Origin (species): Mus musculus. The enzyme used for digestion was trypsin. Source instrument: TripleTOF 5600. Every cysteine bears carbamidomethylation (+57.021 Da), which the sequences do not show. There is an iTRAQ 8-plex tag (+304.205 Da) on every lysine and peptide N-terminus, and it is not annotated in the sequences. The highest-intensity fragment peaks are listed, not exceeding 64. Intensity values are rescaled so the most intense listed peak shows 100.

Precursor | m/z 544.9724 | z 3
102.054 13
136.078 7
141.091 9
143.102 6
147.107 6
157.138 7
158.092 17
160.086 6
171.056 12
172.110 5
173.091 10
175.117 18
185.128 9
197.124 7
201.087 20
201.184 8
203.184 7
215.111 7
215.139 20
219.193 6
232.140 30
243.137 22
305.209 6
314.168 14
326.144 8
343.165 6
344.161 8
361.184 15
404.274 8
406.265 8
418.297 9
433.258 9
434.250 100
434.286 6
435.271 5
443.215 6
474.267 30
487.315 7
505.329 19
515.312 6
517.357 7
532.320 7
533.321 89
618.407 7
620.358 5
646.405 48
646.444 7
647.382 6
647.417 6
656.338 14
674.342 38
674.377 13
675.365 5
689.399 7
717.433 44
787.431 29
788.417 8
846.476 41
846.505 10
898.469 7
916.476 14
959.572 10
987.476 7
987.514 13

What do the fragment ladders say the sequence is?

The neutral mass is 1631.895 Da for the 3+ precursor at m/z 544.9724.

The y-ion series, read from the C-terminus, with a start of 19.018 (water plus a proton):
y1 175.117: +156.099 = R
y2 232.140: +57.023 = G
y3 361.184: +129.044 = E
y4 474.267: +113.083 = L/I
y6 674.342: +200.075 = a mass that would fit A + E
y7 787.431: +113.089 = L/I
y8 916.476: +129.045 = E
y9 987.514: +71.038 = A
Subtract the last y ion from the whole peptide (MH+): 645.39 = a gap that this step does not resolve

b ions, from the N-terminus, starting at a proton (1.007):
b1 434.250: +433.243 = E with the terminal +304.21
b2 533.321: +99.071 = V
b3 646.405: +113.084 = L/I
b4 717.433: +71.028 = A
b5 846.476: +129.043 = E
b6 959.572: +113.096 = L/I

Putting the steps together: EVLAEL{200.075}LEGR. This is not a full sequence. Any L could be I.

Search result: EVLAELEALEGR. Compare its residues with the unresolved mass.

EA accounts for the 200.075 gap (calc. 200.080).
Whole peptide: calculated 1631.904 Da, measured 1631.895.

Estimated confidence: 99%
Annotated peaks: 175.117 -> y1, 232.140 -> y2, 361.184 -> y3, 474.267 -> y4, 674.342 -> y6, 787.431 -> y7, 916.476 -> y8, 987.514 -> y9, 434.250 -> b1, 533.321 -> b2, 646.405 -> b3, 717.433 -> b4, 846.476 -> b5, 959.572 -> b6, 158.092 -> y1-17, 215.111 -> y2-17, 344.161 -> y3-17, 656.338 -> y6-18, 898.469 -> y8-18, 515.312 -> b2-18, 406.265 -> a1, 505.329 -> a2, 618.407 -> a3, 173.091 -> internal AE-28, 185.128 -> internal LA, 201.087 -> internal AE, 314.168 -> internal LAE, 443.215 -> internal AELE, 102.054 -> imm E